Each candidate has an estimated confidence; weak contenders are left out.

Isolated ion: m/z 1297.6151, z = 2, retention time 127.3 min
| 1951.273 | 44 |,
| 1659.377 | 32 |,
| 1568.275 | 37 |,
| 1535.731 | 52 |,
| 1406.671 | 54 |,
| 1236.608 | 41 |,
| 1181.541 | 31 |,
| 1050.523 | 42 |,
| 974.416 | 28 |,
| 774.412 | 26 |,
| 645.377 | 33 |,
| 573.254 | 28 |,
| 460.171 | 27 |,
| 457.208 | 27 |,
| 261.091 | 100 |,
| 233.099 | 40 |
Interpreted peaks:
233.099 a2
261.091 b2
457.208 b4-H2O
460.171 int. TQDD
645.377 y5
774.412 y6
1050.523 y8
1236.608 y10
1406.671 y12
1535.731 y13
Best candidate: MELTQDDLLEAVADFEERDNLK
Match confidence: fairly high, 90%
PTMs: none
Theoretical neutral mass: 2593.2218 Da
Precursor mass error: -2.4 ppm
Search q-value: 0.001
Neutral mass: 2593.216 Da

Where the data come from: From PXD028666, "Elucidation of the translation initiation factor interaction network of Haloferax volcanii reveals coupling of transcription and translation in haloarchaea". Sample origin: Haloferax volcanii. Recorded for this sample: material: cytoplasmic extract, nickel affinity eluate; extract: His6-tag co-affinity isolation, tryptic digest. The digestion used trypsin. Note that the data were acquired on LTQ Orbitrap Velos with HCD fragmentation.